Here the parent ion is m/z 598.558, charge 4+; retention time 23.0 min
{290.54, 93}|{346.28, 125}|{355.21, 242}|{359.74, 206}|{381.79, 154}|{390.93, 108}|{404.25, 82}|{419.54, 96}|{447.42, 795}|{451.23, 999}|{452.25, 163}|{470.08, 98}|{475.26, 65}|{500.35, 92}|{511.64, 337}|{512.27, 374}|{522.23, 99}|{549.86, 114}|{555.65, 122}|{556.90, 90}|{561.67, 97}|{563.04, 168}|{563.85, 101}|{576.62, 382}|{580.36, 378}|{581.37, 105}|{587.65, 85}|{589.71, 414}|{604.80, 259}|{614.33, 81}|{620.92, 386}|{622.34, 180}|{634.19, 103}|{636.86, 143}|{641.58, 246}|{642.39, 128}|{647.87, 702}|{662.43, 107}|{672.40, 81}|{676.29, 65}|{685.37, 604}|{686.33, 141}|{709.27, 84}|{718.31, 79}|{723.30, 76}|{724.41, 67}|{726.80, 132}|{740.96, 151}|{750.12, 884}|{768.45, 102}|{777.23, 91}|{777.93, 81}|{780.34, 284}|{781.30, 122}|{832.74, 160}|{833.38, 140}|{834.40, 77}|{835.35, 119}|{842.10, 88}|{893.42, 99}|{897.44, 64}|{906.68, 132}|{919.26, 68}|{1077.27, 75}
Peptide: (+304.21)-VAFTGLEEDGETEEEK(+304.21)
Assignment confidence: very high
Modifications: an iTRAQ 8-plex tag on the N-terminus and an iTRAQ 8-plex tag on K16
Elemental formula: C89[13C]14H163N23[15N]2O39
Matched intensity: 54%
From protein: Eukaryotic translation initiation factor 2 subunit gamma (GCD11, P32481)
Taxon: Saccharomyces cerevisiae
Measured neutral mass: 2390.203 Da
Matched peaks: 355.21 -> y3(2+); 404.25 -> b1; 447.42 -> a2 or b6(2+); 451.23 -> y1; 452.25 -> y1 13C; 475.26 -> b2; 576.62 -> b8(2+); 580.36 -> y2; 581.37 -> y2 13C; 620.92 -> y8(2+); 622.34 -> b3; 662.43 -> b10(2+); 676.29 -> y9-18(2+); 685.37 -> y9(2+); 709.27 -> y3; 723.30 -> b4; 726.80 -> b11(2+); 750.12 -> y10(2+); 768.45 -> b12-18(2+); 780.34 -> b5; 781.30 -> b5 13C; 835.35 -> y12(2+); 842.10 -> b13(2+); 893.42 -> b6; 897.44 -> b14-18(2+); 906.68 -> b14(2+)

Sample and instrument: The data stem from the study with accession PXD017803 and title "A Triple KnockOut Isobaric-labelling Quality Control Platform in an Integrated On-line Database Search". Source organism: Saccharomyces cerevisiae. The digestion used trypsin. Precursors were fragmented using CID. Expect fragment mass errors of up to 0.5 m/z.